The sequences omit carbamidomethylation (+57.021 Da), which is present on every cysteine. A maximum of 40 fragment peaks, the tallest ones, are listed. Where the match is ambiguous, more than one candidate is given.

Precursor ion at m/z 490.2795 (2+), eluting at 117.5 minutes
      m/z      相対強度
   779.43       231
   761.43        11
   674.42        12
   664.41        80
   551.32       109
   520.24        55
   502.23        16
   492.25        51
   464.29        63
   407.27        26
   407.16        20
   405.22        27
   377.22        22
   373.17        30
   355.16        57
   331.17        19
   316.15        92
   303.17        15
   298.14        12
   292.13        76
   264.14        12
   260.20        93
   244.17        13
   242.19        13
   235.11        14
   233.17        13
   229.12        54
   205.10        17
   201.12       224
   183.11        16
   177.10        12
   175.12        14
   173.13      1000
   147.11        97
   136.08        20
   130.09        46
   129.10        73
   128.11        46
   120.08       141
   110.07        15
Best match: SLDLSGFLK
Certainty: firm
Modifications: none
Formula: C45H74N10O14
Explained intensity: 86%
Taxon: Candida albicans
Precursor neutral mass: 978.544 Da
Order taken from the database: S1-L2
Annotated peaks: 147.11 -> y1, 260.20 -> y2, 407.27 -> y3, 464.29 -> y4, 551.32 -> y5, 664.41 -> y6, 779.43 -> y7, 201.12 -> b2, 316.15 -> b3, 129.10 -> y1-H2O, 130.09 -> y1-NH3, 242.19 -> y2-H2O, 761.43 -> y7-H2O, 183.11 -> b2-H2O, 298.14 -> b3-H2O, 173.13 -> a2, 177.10 -> GF-CO internal, 205.10 -> GF internal, 229.12 -> LD internal, 292.13 -> SGF internal, 373.17 -> DLSG internal, 405.22 -> LSGF internal, 120.08 -> immonium F

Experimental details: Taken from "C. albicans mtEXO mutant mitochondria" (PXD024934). The sample derives from Candida albicans. Sample conditions: material: isolated mitochondria; extract: FASP trypsin digest. Cleaved with trypsin. Setup: LTQ Orbitrap Elite, HCD.